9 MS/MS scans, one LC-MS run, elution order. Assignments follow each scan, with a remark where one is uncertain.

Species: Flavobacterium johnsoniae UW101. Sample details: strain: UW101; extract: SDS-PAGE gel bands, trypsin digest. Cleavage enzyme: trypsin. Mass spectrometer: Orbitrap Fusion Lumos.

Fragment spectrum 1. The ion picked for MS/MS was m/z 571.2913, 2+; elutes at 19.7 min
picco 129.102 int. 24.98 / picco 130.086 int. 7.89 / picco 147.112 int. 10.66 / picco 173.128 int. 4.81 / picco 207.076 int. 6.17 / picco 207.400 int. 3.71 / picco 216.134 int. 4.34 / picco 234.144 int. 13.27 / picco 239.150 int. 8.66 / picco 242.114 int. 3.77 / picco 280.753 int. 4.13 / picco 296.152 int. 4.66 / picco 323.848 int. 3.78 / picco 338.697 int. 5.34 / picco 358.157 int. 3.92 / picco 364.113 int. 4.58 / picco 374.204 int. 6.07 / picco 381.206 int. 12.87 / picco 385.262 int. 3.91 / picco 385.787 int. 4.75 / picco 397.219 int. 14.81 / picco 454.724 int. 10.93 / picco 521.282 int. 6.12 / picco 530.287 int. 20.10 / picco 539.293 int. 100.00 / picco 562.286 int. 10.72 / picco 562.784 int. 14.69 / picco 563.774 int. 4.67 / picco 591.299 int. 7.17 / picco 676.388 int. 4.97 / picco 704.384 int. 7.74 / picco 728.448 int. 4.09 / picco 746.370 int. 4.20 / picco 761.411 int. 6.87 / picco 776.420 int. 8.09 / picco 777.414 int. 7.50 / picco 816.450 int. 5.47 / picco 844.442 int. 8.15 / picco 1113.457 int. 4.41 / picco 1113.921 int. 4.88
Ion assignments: {"y1": 147.112, "y2": 234.144, "b3": 397.219, "b5": 591.299, "b5++": 296.152, "b6": 704.384, "b7": 761.411, "b7++": 381.206, "b8++": 454.724, "y1-H2O": 129.102, "y1-NH3": 130.086, "y2-H2O": 216.134, "y4-CH4SO": 374.204, "b8-CH4SO": 844.442, "a6": 676.388, "p-CH4SO++": 539.293, "p-H2O++": 562.286, "p-NH3++": 562.784}
Sequences that fit:
  [Delta:H(2)C(2)]-VRDHGLGM[Oxidation]SK (more likely than not, 80%)

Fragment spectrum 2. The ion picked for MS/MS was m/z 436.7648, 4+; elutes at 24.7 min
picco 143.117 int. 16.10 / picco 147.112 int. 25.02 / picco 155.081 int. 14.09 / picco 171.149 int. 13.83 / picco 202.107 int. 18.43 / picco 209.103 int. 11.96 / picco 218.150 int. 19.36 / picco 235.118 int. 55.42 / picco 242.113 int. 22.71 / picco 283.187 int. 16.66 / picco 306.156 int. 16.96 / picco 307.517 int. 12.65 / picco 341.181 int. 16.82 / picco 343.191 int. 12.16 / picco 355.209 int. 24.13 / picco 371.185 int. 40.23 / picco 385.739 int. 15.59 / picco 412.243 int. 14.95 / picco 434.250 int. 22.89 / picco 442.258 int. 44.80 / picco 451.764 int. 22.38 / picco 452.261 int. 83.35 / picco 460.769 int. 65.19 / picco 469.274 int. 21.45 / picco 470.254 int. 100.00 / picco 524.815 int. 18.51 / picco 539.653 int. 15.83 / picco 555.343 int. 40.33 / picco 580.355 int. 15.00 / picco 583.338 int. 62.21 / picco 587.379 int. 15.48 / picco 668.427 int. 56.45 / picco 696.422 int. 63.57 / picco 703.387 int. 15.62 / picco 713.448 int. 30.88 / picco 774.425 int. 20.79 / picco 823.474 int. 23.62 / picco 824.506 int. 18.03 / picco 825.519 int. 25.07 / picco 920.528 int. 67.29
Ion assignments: {"y1": 147.112, "y2": 218.150, "y3": 355.209, "y4": 452.261, "y5": 580.355, "y8": 823.474, "y8++": 412.243, "y9": 920.528, "y9++": 460.769, "y9+++": 307.517, "y10++": 524.815, "b3": 371.185, "b4": 470.254, "b5": 583.338, "b6": 696.422, "y4-H2O": 434.250, "y9-H2O++": 451.764, "a3": 343.191, "a4": 442.258, "a5": 555.343, "a6": 668.427, "internal PG": 155.081, "internal HA": 209.103, "internal PH": 235.118, "internal PGS": 242.113, "internal PHA": 306.156, "internal PGSV": 341.181, "internal PGSVK": 469.274}
Sequences that fit:
  [Delta:H(2)C(2)]-RGMVIIKPGSVKPHAK (more likely than not, 80%)

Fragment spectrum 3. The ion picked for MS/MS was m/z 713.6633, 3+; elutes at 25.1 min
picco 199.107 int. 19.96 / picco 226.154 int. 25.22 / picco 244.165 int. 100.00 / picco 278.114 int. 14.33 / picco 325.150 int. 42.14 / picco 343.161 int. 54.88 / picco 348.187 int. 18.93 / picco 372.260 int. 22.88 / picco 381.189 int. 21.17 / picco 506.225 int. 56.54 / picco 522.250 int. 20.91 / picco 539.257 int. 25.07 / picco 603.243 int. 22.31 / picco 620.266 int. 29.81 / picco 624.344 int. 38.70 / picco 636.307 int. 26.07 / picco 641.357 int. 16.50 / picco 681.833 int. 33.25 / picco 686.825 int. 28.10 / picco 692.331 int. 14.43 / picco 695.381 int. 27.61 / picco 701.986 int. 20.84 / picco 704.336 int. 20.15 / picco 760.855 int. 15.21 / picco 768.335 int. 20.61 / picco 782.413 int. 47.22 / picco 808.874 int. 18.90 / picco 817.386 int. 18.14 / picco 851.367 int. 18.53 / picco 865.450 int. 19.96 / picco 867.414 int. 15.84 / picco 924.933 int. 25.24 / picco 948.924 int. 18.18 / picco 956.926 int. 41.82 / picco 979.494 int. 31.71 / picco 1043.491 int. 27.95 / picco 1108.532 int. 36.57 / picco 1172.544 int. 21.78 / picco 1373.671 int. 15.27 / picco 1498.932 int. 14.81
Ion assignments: {"y2": 244.165, "y3": 372.260, "y5": 624.344, "y6": 695.381, "y7": 782.413, "y9": 1043.491, "y9++": 522.250, "y10": 1172.544, "y11++": 636.307, "y12++": 686.825, "y14++": 817.386, "b3": 343.161, "b4": 506.225, "b5": 620.266, "y2-H2O": 226.154, "y8-CH4SO": 865.450, "y9-CH4SO": 979.494, "y10-CH4SO": 1108.532, "y14-NH3++": 808.874, "b3-H2O": 325.150, "b5-NH3": 603.243, "p-CH4SO+++": 692.331, "internal YN": 278.114, "internal HDK": 381.189}
Sequences that fit:
  [Acetyl]-GKDYNFTVENM[Oxidation]SAHDKPK (highly likely, 90%)
Monoisotopic mass: 2137.9739 Da
Cleavages seen: 12 of 17

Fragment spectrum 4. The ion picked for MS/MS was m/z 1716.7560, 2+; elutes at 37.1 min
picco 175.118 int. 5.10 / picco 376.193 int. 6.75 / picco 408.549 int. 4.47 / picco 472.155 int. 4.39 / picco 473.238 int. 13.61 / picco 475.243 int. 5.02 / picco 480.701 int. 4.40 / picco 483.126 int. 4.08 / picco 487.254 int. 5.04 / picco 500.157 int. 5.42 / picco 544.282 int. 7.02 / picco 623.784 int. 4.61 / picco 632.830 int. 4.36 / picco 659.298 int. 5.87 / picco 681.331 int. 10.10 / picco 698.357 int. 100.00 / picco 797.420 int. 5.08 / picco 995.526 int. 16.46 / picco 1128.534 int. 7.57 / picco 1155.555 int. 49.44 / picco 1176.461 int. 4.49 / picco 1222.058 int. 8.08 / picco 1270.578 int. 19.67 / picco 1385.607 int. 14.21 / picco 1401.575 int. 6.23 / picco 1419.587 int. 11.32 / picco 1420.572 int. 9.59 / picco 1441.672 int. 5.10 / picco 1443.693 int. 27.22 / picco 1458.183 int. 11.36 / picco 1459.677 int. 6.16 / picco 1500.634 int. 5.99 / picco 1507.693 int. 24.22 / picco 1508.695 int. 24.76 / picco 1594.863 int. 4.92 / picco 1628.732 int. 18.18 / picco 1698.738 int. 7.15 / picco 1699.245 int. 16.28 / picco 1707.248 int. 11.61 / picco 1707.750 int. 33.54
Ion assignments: {"y1": 175.118, "y3": 376.193, "y5": 544.282, "y7": 698.357, "y8": 797.420, "y10": 995.526, "y11": 1155.555, "y12": 1270.578, "y13": 1385.607, "y14": 1500.634, "y15": 1628.732, "y21++": 1128.534, "b11": 1176.461, "b13": 1419.587, "y7-NH3": 681.331, "b5-H2O": 500.157, "b13-H2O": 1401.575, "p-H2O++": 1707.248, "p-NH3++": 1707.750, "internal PFLD": 473.238, "internal PFLDAD": 659.298}
Sequences that fit:
  ENGGC[Carbamidomethyl]PFLDADKDGVLDKDDDC[Carbamidomethyl]PTVPGPASNR as its M+1 isotope (highly likely, 90%)
Monoisotopic mass: 3430.5042 Da
Cleavages seen: 13 of 31

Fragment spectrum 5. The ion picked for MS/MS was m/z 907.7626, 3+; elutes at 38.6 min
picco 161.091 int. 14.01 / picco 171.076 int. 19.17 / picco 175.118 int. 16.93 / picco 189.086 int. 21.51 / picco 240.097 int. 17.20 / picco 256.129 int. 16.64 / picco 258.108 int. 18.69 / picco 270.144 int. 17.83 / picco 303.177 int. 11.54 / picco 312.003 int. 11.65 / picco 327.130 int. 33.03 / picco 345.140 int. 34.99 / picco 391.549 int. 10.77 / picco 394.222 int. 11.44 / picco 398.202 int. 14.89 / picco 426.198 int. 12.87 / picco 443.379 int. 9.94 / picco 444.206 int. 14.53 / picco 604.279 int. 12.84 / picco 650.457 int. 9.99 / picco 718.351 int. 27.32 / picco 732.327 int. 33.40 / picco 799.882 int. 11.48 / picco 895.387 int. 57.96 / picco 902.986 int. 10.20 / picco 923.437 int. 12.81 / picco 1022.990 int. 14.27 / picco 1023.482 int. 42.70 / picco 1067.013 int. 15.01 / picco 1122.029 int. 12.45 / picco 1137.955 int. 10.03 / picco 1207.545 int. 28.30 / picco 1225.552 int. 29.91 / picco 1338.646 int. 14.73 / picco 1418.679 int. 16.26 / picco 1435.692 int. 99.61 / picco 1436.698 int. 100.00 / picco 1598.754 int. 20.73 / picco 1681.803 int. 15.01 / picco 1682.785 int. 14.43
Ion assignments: {"y1": 175.118, "y2": 303.177, "y6": 732.327, "y7": 895.387, "y8": 1023.482, "y9": 1225.552, "y10": 1338.646, "y11": 1435.692, "y11++": 718.351, "y12": 1598.754, "y12++": 799.882, "y16++": 1022.990, "b2": 189.086, "y9-H2O": 1207.545, "y9-H2O++": 604.279, "y13-CH4SO": 1681.803, "y18-NH3++": 1122.029, "b2-H2O": 171.076, "b3-H2O": 258.108, "b4-H2O": 345.140, "b5-H2O": 444.206, "a2": 161.091, "y11 13C": 1436.698}
Sequences that fit:
  STSSVQSSLVM[Oxidation]YPIW[Oxidation]KYGNEEQR (more likely than not, 75%)

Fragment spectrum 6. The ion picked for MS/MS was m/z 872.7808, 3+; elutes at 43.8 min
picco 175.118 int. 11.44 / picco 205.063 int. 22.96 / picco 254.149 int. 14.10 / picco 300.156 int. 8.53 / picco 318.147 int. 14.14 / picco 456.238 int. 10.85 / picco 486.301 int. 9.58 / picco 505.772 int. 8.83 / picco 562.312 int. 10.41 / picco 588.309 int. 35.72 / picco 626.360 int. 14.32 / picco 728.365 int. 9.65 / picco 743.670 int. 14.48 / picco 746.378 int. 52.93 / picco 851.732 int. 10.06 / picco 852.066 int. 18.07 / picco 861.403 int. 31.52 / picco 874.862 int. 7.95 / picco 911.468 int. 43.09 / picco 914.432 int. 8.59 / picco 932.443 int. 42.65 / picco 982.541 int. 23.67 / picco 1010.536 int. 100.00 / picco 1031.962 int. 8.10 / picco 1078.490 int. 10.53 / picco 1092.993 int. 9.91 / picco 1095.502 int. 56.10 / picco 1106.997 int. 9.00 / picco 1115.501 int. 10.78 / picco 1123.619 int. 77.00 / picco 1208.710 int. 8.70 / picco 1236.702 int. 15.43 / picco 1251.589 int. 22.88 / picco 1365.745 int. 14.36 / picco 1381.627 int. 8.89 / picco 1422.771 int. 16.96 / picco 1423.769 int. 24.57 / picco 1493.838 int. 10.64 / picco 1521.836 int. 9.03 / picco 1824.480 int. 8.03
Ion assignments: no ion series assigned
Sequences that fit: no confident match

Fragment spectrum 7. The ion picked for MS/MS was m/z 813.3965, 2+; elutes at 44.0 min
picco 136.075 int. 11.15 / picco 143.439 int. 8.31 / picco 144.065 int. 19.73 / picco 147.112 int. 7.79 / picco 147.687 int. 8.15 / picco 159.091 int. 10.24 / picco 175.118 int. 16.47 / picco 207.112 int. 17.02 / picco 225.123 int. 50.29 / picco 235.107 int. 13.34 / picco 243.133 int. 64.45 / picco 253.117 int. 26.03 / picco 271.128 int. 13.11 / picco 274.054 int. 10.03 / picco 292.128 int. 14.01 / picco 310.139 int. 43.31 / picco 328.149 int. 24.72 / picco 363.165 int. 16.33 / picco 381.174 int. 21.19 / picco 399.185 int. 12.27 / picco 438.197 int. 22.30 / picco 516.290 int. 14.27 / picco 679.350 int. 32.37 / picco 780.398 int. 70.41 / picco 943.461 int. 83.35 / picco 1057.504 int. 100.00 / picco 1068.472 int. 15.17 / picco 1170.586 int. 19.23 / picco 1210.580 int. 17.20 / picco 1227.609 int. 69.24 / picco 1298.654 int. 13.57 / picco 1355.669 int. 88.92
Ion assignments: {"y1": 175.118, "y4": 516.290, "y5": 679.350, "y6": 780.398, "y7": 943.461, "y8": 1057.504, "y9": 1170.586, "y10": 1227.609, "y11": 1298.654, "y12": 1355.669, "b2": 271.128, "b3": 328.149, "b4": 399.185, "y10-NH3": 1210.580, "b2-H2O": 253.117, "b3-H2O": 310.139, "b4-H2O": 381.174, "b5-H2O": 438.197, "a1": 144.065, "a2": 243.133, "imm. Y": 136.075}
Sequences that fit:
  [Acetyl]-EVGAGLNYTYNNLR (less likely, 30%)

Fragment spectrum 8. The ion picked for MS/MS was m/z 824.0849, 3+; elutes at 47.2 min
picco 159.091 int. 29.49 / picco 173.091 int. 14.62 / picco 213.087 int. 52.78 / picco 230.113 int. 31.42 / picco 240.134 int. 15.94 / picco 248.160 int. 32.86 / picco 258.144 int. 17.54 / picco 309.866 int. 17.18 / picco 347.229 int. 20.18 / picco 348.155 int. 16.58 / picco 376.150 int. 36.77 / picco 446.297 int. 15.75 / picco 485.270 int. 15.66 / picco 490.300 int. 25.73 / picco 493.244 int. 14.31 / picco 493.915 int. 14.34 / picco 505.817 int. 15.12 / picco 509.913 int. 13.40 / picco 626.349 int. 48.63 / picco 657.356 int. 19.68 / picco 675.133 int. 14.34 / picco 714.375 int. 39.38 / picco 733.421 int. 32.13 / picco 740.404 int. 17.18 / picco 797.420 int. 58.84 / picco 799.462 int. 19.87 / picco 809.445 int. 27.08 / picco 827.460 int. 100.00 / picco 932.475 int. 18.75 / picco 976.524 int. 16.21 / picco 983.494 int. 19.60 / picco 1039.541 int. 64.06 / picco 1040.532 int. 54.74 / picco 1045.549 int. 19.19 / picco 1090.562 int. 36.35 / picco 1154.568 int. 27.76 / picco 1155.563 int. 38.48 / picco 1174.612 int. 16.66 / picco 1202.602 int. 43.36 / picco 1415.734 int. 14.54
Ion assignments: {"y2": 248.160, "y3": 347.229, "y4": 446.297, "y6": 740.404, "y7": 797.420, "y8": 983.494, "y10": 1154.568, "b2": 258.144, "b5": 485.270, "b7": 657.356, "b8": 714.375, "b9": 827.460, "b11": 1039.541, "b12": 1202.602, "y7-CH4SO": 733.421, "y9-CH4SO": 976.524, "y10-CH4SO": 1090.562, "b2-H2O": 240.134, "b9-H2O": 809.445, "a9": 799.462, "a12": 1174.612, "internal TA": 173.091, "internal PD": 213.087, "internal TAG": 230.113, "internal PDY": 376.150, "internal FM[Oxidation]VV": 493.244, "imm. W": 159.091, "y10 13C": 1155.563}
Sequences that fit:
  KEAGVTAGLPDYINGWGFM[Oxidation]VVTK as its M+1 isotope (highly likely, 95%)
  KEAGVTAGLPDYIN[Deamidated]GWGFM[Oxidation]VVTK (less likely, 5%)
Monoisotopic mass: 2468.2410 Da
Cleavages seen: 14 of 22

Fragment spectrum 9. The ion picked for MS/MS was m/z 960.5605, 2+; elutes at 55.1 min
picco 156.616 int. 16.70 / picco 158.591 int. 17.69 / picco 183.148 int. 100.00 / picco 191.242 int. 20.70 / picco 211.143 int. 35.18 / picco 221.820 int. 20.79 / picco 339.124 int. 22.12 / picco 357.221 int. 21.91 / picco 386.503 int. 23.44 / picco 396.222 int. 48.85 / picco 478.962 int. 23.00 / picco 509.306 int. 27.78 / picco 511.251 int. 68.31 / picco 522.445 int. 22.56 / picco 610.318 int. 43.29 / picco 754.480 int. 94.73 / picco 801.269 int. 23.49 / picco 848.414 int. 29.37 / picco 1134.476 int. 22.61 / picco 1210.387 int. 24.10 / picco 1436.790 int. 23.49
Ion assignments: {"y7": 754.480, "b2": 211.143, "b4": 396.222, "b5": 511.251, "b6": 610.318, "a2": 183.148, "internal PGQLL": 509.306}
Sequences that fit:
  [Delta:H(2)C(2)]-AIGQDVLTTLQPGQLLVK (about even, 40%)